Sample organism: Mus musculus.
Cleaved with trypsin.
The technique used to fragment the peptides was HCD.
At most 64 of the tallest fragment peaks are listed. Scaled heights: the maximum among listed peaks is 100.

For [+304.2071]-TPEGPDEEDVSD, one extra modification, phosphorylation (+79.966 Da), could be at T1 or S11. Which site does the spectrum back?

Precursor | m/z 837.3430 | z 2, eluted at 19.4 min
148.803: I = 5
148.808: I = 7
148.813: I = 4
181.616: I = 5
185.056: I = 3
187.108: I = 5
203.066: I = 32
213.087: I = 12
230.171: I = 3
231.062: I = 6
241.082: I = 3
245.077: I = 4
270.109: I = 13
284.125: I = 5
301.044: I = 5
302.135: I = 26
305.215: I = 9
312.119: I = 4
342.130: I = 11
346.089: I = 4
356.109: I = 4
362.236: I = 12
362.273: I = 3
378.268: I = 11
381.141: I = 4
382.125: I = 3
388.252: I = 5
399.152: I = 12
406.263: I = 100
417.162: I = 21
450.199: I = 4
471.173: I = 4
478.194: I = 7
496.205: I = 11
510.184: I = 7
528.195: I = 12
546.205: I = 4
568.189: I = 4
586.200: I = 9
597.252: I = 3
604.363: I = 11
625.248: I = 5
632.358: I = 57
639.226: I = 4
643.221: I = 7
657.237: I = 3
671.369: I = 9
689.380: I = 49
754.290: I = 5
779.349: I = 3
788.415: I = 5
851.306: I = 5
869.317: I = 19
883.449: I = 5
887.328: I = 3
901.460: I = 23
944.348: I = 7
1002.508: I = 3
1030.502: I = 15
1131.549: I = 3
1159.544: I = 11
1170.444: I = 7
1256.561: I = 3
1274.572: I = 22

Ion(s) b1 at 406.263, b3 at 632.358 and b4 at 689.380: match for S11, no match for T1. Localized to S11: [+304.2071]-TPEGPDEEDVS[+79.9663]D.

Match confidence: 99%
Identified fragments: 406.263 -> b1 | 632.358 -> b3 | 689.380 -> b4 | 203.066 -> y2-H3PO4 | 302.135 -> y3-H3PO4 | 901.460 -> b6 | 1274.572 -> b9 | 417.162 -> y4-H3PO4 | 1030.502 -> b7 | 270.109 -> internal-GPD | 399.152 -> internal-EGPD | 213.087 -> internal-PD | 496.205 -> internal-PEGPD | 1159.544 -> b8 | 378.268 -> a1 | 604.363 -> a3 | 342.130 -> internal-PDE | 586.200 -> internal-PDEED | 671.369 -> b4-H2O | 305.215 -> tag ion | 1170.444 -> y11-H3PO4 | 944.348 -> y9-H3PO4 | 883.449 -> b6-H2O | 625.248 -> internal-PEGPDE | 284.125 -> internal-PEG | 301.044 -> y2 | 546.205 -> y5-H3PO4 | 245.077 -> internal-DE | 471.173 -> internal-PDEE | 1256.561 -> b9-H2O | 1131.549 -> a8 | 887.328 -> y8-H3PO4 | 1002.508 -> a7